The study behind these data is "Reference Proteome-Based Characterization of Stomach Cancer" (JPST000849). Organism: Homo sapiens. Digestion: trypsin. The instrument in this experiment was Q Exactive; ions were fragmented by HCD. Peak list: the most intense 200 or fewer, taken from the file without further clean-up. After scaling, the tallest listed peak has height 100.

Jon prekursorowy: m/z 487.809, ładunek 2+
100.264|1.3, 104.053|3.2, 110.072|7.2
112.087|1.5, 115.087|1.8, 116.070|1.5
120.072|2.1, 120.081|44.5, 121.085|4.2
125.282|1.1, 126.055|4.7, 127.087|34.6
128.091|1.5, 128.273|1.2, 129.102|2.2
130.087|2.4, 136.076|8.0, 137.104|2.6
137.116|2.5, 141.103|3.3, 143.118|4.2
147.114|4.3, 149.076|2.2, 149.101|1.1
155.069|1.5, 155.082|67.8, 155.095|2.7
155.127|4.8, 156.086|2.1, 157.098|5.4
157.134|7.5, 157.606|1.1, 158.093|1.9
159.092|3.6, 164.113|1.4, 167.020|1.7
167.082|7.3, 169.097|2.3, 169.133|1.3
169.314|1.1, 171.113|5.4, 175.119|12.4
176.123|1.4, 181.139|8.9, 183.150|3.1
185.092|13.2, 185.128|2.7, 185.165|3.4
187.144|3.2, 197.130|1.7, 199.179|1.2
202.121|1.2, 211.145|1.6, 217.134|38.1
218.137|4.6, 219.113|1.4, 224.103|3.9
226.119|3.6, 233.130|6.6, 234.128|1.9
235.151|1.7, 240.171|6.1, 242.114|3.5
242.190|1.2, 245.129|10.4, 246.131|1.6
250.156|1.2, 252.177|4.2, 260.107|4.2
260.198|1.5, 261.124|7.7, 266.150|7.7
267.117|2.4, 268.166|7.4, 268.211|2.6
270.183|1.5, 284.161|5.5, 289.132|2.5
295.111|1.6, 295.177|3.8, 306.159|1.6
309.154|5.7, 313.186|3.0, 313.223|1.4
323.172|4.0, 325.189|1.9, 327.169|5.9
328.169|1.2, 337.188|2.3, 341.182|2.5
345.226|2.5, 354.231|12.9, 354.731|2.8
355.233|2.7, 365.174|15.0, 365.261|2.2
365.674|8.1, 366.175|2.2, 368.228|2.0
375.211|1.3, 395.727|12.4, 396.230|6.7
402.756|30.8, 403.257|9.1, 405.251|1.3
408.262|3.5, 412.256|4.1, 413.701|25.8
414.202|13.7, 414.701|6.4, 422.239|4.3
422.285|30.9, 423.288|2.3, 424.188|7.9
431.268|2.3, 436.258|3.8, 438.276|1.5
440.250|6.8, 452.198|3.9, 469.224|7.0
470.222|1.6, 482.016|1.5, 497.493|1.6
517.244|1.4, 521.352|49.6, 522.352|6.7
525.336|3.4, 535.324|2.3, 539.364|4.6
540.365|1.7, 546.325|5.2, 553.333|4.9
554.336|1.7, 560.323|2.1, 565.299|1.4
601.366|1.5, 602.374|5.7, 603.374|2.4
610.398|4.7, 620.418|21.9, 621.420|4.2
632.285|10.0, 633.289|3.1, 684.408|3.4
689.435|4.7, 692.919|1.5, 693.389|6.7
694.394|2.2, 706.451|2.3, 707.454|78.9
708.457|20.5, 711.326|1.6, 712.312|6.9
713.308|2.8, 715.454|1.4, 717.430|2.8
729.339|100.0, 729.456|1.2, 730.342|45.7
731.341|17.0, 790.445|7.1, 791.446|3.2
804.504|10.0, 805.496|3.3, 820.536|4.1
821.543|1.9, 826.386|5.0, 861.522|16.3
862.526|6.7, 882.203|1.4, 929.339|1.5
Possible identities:
1) LGPSVVGLAR(+6) (99%)
PTMs: a heavy SILAC label on R10 | Calculated monoisotopic mass: 973.6016 Da | Bonds covered: 9 of 9 | Protein match: Protein RRP5 homolog (PDCD11, Q14690) | Taxon: Homo sapiens
Fragment annotation:
| m/z | ion |
|---|---|
| 181.139 | y1+ |
| 252.177 | y2+ |
| 365.261 | y3+ |
| 422.285 | y4+ |
| 521.352 | y5+ |
| 620.418 | y6+ |
| 707.454 | y7+ |
| 354.231 | y7++ |
| 804.504 | y8+ |
| 402.756 | y8++ |
| 861.522 | y9+ |
| 431.268 | y9++ |
| 171.113 | b2+ |
| 268.166 | b3+ |
| 553.333 | b6+ |
| 164.113 | y1-NH3+ |
| 235.151 | y2-NH3+ |
| 405.251 | y4-NH3+ |
| 689.435 | y7-H2O+ |
| 345.226 | y7-H2O++ |
| 250.156 | b3-H2O+ |
| 337.188 | b4-H2O+ |
| 436.258 | b5-H2O+ |
| 535.324 | b6-H2O+ |
| 143.118 | a2+ |
| 240.171 | a3+ |
| 224.103 | internal-GPS-H2O |
| 242.114 | internal-GPS |
| 266.150 | internal-PSV-H2O |
| 270.183 | internal-VGL |
| 284.161 | internal-PSV |
| 341.182 | internal-GPSV |
| 440.250 | internal-PSVVG |
| 354.731 | y7++ iso1 |
| 403.257 | y8++ iso1 |
| 423.288 | y4+ iso1 |
| 522.352 | y5+ iso1 |
| 554.336 | b6+ iso1 |
| 621.420 | y6+ iso1 |
| 708.457 | y7+ iso1 |
| 862.526 | y9+ iso1 |